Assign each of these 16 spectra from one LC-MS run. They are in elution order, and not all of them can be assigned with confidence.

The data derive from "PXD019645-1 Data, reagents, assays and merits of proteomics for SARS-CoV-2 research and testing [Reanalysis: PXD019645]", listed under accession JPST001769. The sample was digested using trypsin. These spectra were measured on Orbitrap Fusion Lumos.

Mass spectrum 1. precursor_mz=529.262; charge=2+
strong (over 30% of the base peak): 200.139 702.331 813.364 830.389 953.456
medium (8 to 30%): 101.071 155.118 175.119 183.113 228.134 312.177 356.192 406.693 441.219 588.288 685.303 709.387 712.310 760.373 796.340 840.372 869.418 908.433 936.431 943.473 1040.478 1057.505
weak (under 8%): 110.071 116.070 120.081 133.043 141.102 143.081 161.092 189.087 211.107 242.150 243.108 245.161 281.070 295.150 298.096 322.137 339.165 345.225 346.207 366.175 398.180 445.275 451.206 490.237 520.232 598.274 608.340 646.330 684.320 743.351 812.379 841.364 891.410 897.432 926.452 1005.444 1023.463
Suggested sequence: none found

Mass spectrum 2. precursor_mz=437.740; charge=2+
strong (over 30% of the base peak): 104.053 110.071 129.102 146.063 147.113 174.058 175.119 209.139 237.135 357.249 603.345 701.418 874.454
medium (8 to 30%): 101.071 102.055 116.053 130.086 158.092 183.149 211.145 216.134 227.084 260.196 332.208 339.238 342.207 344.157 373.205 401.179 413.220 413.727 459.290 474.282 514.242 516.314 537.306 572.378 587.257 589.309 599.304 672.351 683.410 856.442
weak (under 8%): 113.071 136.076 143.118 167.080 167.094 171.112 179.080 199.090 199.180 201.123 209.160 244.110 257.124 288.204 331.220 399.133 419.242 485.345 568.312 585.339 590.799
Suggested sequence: no peptide assigned

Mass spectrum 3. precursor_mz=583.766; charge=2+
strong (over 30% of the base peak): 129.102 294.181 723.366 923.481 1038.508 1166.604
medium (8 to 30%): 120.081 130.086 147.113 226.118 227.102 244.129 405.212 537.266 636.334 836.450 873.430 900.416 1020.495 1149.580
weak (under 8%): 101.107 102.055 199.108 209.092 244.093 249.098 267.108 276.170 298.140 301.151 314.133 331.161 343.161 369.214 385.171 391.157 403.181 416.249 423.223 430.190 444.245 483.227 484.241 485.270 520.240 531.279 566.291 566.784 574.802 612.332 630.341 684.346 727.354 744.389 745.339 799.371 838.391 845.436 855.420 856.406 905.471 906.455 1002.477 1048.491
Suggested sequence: no confident match

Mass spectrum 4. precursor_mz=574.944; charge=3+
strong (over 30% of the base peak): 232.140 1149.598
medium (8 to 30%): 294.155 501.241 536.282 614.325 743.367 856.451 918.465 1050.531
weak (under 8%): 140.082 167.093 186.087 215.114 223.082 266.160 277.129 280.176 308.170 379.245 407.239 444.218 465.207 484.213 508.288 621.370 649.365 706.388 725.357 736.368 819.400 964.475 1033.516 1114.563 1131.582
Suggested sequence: not identified

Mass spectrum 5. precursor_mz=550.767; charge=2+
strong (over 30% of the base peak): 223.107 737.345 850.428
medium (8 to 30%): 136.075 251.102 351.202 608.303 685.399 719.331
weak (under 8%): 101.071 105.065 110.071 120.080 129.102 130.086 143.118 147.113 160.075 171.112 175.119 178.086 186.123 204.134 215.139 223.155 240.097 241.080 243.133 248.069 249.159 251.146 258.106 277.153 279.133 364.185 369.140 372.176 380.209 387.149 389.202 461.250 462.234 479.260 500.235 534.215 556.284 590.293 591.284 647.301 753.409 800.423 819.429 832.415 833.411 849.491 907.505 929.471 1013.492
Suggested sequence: no peptide assigned

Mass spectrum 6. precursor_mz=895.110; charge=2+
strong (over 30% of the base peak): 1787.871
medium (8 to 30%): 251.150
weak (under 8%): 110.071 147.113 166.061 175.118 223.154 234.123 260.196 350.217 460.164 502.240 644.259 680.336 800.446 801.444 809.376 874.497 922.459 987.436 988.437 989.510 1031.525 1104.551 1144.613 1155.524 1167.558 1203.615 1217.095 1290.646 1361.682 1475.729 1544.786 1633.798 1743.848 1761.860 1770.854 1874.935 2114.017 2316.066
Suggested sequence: no confident match

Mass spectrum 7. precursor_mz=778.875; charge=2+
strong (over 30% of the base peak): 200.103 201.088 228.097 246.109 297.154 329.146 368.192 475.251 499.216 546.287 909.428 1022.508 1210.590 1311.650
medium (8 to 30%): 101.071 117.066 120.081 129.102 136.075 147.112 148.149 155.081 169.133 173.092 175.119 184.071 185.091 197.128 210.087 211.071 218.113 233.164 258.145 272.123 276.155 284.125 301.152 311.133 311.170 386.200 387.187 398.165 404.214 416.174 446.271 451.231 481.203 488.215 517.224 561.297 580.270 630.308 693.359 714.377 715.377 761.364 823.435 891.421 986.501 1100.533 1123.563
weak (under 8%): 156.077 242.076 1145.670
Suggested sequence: not identified

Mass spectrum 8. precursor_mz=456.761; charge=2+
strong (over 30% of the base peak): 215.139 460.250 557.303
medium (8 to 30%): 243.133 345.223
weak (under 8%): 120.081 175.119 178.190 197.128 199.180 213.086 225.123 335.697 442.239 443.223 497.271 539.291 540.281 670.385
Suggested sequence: IELPDLGR - high, 90%
Modifications: none | Formula: C40H69N11O13 | Residues whose order the peaks leave open: I1-E2, L6-G7
Peak annotations: 175.119 (y1) | 213.086 (int(PD)) | 215.139 (a2) | 225.123 (b2-H2O) | 243.133 (b2) | 335.697 (y6 2+) | 345.223 (y3) | 442.239 (y4-H2O) | 443.223 (y4-NH3) | 460.250 (y4) | 539.291 (y5-H2O) | 540.281 (y5-NH3) | 557.303 (y5) | 670.385 (y6)

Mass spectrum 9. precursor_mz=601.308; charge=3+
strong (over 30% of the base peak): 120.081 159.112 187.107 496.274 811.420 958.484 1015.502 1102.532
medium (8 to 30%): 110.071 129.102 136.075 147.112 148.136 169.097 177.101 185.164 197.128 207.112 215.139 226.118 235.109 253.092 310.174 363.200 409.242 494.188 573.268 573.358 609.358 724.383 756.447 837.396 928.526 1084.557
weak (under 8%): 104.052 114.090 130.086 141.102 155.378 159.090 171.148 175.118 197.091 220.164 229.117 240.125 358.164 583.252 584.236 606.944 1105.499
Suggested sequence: no reliable match

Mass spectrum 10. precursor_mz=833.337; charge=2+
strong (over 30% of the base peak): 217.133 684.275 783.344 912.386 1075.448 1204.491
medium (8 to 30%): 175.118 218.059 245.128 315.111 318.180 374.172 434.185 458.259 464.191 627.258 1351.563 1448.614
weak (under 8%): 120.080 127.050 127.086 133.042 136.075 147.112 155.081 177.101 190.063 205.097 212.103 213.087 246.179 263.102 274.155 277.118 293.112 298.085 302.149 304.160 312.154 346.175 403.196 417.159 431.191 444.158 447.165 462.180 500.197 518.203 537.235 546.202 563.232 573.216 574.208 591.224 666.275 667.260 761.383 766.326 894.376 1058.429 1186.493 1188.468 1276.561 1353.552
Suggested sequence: not identified

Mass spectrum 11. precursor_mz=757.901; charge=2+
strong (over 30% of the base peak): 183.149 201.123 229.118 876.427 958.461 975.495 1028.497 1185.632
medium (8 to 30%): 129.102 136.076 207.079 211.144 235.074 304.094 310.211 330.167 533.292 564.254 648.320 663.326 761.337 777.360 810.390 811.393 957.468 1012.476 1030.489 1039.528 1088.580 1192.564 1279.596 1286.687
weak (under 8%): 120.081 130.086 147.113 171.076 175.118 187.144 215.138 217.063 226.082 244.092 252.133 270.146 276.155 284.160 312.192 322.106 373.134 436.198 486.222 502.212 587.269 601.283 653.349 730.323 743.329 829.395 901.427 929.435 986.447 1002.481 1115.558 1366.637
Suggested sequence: unassigned

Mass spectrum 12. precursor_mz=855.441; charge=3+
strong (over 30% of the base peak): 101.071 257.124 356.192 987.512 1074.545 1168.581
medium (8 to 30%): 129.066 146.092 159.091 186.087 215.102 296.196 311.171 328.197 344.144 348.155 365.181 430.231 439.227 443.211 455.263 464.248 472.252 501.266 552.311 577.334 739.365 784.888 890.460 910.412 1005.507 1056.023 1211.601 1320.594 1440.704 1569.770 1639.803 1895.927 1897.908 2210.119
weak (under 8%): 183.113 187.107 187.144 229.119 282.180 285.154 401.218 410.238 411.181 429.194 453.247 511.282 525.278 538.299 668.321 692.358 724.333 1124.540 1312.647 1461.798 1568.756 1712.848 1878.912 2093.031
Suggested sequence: no peptide assigned

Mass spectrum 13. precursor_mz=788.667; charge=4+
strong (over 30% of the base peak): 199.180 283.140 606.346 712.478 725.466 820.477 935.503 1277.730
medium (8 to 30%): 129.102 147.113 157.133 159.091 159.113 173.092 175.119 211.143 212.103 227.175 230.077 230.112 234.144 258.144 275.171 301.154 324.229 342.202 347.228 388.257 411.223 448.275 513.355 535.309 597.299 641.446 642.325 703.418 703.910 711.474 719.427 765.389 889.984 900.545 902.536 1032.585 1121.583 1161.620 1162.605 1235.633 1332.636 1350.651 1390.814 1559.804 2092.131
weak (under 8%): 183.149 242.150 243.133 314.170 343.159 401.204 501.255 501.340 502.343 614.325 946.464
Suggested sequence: unassigned

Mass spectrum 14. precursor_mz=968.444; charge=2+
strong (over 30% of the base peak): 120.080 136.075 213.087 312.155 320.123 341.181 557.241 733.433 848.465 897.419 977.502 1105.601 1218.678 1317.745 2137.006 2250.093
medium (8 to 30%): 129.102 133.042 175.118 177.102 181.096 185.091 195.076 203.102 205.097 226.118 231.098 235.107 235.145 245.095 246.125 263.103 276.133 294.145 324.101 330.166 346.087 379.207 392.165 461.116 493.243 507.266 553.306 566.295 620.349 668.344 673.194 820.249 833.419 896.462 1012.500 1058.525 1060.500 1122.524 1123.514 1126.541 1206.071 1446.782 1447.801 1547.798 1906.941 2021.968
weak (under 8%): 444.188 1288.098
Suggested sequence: not identified

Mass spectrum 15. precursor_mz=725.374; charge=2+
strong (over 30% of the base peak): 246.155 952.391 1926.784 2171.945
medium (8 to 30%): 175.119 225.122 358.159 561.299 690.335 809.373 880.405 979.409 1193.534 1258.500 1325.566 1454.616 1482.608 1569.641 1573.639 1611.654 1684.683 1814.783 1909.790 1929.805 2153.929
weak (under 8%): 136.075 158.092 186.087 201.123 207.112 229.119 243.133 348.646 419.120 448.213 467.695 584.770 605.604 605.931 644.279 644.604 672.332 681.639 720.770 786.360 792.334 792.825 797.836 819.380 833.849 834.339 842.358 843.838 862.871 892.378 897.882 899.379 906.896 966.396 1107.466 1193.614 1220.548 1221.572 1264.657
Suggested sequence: no peptide assigned

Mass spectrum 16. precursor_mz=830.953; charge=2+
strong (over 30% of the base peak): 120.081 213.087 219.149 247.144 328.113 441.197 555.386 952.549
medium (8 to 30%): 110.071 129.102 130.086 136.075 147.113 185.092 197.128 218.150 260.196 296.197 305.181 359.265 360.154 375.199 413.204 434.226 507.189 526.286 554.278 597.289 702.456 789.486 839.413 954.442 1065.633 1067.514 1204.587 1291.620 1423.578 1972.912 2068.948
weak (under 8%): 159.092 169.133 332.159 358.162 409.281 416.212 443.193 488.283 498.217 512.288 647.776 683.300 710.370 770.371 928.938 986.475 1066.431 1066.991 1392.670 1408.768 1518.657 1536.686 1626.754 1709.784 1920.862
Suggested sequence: unidentified
Some peaks fit a peptide that may have been co-isolated: FVIPDFM(+15.99)SFTSHIDELYESAK (3+, m/z 831.39): 147.113 (y1) | 218.150 (y2) | 247.144 (b2) | 305.181 (y3) | 434.226 (y4) | 597.289 (y5) | 710.370 (y6) | 839.413 (y7) | 954.442 (y8) | 1204.587 (y10) | 1291.620 (y11) | 1392.670 (y12) | 1626.754 (y14) | 1920.862 (y16)